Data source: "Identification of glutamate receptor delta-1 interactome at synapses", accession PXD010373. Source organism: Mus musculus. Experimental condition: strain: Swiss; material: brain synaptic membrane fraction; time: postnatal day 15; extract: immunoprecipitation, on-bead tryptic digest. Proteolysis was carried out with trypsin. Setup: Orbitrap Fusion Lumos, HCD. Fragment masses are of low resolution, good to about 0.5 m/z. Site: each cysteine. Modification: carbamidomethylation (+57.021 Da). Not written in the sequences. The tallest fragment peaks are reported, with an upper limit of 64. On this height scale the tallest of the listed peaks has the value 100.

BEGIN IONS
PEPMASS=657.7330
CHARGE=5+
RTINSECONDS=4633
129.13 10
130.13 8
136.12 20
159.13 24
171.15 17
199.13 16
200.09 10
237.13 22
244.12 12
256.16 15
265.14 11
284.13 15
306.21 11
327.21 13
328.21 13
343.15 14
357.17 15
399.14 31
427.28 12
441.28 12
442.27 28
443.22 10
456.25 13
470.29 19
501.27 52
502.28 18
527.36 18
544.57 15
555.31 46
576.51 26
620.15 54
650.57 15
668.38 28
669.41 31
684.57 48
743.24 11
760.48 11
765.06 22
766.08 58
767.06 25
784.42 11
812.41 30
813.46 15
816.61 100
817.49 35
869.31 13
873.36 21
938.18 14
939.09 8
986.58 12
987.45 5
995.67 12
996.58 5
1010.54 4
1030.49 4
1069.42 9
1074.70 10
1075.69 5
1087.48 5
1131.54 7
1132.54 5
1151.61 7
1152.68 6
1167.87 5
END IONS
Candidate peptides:
1. VVQDLIPWDAGTDSGVTYESPNKPTIPQEK [almost certain, 99%]
Modifications: none; Molecular formula: C146H226N36O50; Calculated monoisotopic mass: 3283.6249 Da; Precursor error: +1.1 ppm; Matched intensity: 54%; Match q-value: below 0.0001; Measured neutral mass: 3283.629 Da; Stretches of unproven order: P7-W8, D9-A10, G11-T12, S14-V16, E19-S20, P21-K23, P24-I26, P27-K30
Labelled peaks: y1-H2O 129.13; imm. Y 136.12; imm. W 159.13; a2 171.15; b2 199.13; b3 327.21; b4 442.27; b4 isotope 443.22; y4 501.27; y4 isotope 502.28; b5 555.31; y10 2+ 576.51; b6 668.38; y12 2+ 684.57; y13 2+ 766.08; y7 812.41; y7 isotope 813.46; y14 2+ 816.61; y24 3+ 873.36; y17 2+ 938.18; y18-H2O 2+ 986.58; y18 2+ 995.67; y20 2+ 1074.70; y10 1151.61; y10 isotope 1152.68; y22 2+ 1167.87